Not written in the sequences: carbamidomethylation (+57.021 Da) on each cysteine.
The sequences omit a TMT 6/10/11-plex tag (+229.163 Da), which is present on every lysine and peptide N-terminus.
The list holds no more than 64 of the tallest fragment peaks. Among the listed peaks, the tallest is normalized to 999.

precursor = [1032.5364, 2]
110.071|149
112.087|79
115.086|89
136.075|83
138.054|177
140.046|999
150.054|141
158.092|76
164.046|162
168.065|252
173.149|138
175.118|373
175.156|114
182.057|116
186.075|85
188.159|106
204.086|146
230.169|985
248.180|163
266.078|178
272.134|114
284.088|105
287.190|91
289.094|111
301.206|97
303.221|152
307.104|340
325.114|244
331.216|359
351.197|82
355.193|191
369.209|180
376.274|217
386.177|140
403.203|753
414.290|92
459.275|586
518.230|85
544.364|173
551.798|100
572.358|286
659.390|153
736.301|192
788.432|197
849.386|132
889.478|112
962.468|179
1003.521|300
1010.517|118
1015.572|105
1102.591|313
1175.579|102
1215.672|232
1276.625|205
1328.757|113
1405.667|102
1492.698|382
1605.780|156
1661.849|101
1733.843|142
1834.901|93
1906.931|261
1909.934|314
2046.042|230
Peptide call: TQISETNVILSMDNNR, probability 99%
Monoisotopic mass: 2063.0520 Da; Share of listed intensity explained: 54%; Bonds covered: 13 of 15; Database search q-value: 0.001; Protein: Keratin, type II cytoskeletal 1 (KRT1, P04264); Position in protein: 328-343; Observed mass: 2063.058 Da; Peptide ends: one end was not made by the enzyme
Ions assigned: {"y1 +R": 175.118, "y3 +NN": 403.203, "y4 +D": 518.230, "y6 +SM": 736.301, "y7 +L": 849.386, "y8 +I": 962.468, "y10 +NV": 1175.579, "y11 +T": 1276.625, "y12 +E": 1405.667, "y13 +S": 1492.698, "y14 +I": 1605.780, "y15 +Q": 1733.843, "b1 +T": 331.216, "b2 +Q": 459.275, "b3 +I": 572.358, "b4 +S": 659.390, "b5 +E": 788.432, "b6 +T": 889.478, "b7 +N": 1003.521, "b8 +V": 1102.591, "b9 +I": 1215.672, "b10 +L": 1328.757, "b13 +SMD": 1661.849, "y1-NH3": 158.092, "y2-NH3": 272.134, "y3-NH3": 386.177, "a1": 303.221, "a3": 544.364, "immonium R-NH3": 112.087, "cleaved tag": 230.169}

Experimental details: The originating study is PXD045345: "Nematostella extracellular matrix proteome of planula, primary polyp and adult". The biological source of the sample is Nematostella vectensis. Recorded for this sample: material: decellularized mesoglea (extracellular matrix). Enzymatic digestion was performed using trypsin. Tandem mass spectra were obtained on Q Exactive.